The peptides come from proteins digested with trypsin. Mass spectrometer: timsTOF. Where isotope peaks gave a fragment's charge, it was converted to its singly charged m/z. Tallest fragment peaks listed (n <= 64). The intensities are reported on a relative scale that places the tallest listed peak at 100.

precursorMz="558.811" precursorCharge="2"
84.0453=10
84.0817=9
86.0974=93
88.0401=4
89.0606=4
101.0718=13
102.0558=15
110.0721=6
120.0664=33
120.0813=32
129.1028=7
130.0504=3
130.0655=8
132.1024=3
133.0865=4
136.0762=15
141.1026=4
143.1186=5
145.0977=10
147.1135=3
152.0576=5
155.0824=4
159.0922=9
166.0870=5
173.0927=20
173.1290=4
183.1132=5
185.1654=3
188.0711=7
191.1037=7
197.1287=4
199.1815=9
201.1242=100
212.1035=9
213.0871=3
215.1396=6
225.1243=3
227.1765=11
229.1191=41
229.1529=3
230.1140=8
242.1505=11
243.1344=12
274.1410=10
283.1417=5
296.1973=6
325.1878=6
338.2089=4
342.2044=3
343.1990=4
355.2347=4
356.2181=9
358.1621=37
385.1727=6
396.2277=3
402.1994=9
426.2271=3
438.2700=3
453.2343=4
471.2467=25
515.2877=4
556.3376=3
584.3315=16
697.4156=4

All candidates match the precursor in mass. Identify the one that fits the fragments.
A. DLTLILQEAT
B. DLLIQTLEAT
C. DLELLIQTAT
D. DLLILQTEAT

The answer is C, DLELLIQTAT.

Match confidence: very strong
Peak identities:
ion	m/z
immonium E-H2O	84.05
immonium L/I	86.10
a1	88.04
immonium Q	101.07
y1-H2O	102.06
y1	120.07
y2-H2O	173.09
y2	191.10
internal LL-CO	199.18
a2	201.12
internal QT-H2O	212.10
internal LE-CO	215.14
internal LE-H2O	225.12
internal LL	227.18
b2	229.12
internal QT	230.11
internal IQ	242.15
internal LE	243.13
y3-H2O	274.14
internal IQT-H2O	325.19
internal LEL-H2O	338.21
internal IQT	343.20
internal LIQ	355.23
internal LEL	356.22
b3	358.16
y4-H2O	402.20
b4-H2O	453.23
b4	471.25
y5-H2O	515.29
a5	556.34
b5	584.33
b6	697.42